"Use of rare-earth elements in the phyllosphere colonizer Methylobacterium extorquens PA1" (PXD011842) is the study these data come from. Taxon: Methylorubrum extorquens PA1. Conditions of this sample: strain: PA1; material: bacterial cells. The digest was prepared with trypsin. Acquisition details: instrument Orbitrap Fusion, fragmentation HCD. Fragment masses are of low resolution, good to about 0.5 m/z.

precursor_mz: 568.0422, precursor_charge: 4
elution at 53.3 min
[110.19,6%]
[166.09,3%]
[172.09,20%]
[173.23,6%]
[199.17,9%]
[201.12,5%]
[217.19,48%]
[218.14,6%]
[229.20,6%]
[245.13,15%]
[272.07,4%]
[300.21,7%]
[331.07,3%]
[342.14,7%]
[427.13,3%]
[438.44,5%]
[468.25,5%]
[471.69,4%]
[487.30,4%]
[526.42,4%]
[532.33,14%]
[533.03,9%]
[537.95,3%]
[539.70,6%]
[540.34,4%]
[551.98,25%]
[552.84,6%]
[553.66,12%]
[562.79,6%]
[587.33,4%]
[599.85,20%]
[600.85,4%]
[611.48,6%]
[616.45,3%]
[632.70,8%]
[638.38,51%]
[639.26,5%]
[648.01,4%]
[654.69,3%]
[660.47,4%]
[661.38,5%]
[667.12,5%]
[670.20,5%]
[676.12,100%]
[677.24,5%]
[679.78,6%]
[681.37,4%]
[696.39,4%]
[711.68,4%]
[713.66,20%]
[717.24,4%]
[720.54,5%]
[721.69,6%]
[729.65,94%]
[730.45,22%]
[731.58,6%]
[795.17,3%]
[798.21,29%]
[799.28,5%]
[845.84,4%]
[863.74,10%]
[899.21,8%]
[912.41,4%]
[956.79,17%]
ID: MLIDAMHPEETRVVTVQGSR, 98%
Modifications: none
Bond coverage: 9 of 19
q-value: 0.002
Protein match: Ribonuclease E (rne, A0AAX3WBP7)
Organism: Methylorubrum extorquens
Precursor neutral mass: 2268.140 Da
Peak assignments:
[110.19,6%] (immonium H)
[166.09,3%] (unassigned)
[172.09,20%] (unassigned)
[173.23,6%] (unassigned)
[199.17,9%] (unassigned)
[201.12,5%] (unassigned)
[217.19,48%] (a2)
[218.14,6%] (unassigned)
[229.20,6%] (unassigned)
[245.13,15%] (b2)
[272.07,4%] (unassigned)
[300.21,7%] (unassigned)
[331.07,3%] (unassigned)
[342.14,7%] (unassigned)
[427.13,3%] (unassigned)
[438.44,5%] (unassigned)
[468.25,5%] (unassigned)
[471.69,4%] (unassigned)
[487.30,4%] (unassigned)
[526.42,4%] (unassigned)
[532.33,14%] (y14+++)
[533.03,9%] (unassigned)
[537.95,3%] (unassigned)
[539.70,6%] (unassigned)
[540.34,4%] (unassigned)
[551.98,25%] (y10++)
[552.84,6%] (unassigned)
[553.66,12%] (unassigned)
[562.79,6%] (unassigned)
[587.33,4%] (unassigned)
[599.85,20%] (y16+++)
[600.85,4%] (unassigned)
[611.48,6%] (unassigned)
[616.45,3%] (y11++)
[632.70,8%] (unassigned)
[638.38,51%] (y17+++)
[639.26,5%] (unassigned)
[648.01,4%] (unassigned)
[654.69,3%] (unassigned)
[660.47,4%] (unassigned)
[661.38,5%] (unassigned)
[667.12,5%] (unassigned)
[670.20,5%] (unassigned)
[676.12,100%] (y18+++)
[677.24,5%] (unassigned)
[679.78,6%] (unassigned)
[681.37,4%] (unassigned)
[696.39,4%] (unassigned)
[711.68,4%] (unassigned)
[713.66,20%] (y19+++)
[717.24,4%] (unassigned)
[720.54,5%] (unassigned)
[721.69,6%] (unassigned)
[729.65,94%] (y13++)
[730.45,22%] (unassigned)
[731.58,6%] (unassigned)
[795.17,3%] (unassigned)
[798.21,29%] (y14++)
[799.28,5%] (unassigned)
[845.84,4%] (unassigned)
[863.74,10%] (y15++)
[899.21,8%] (unassigned)
[912.41,4%] (unassigned)
[956.79,17%] (y17++)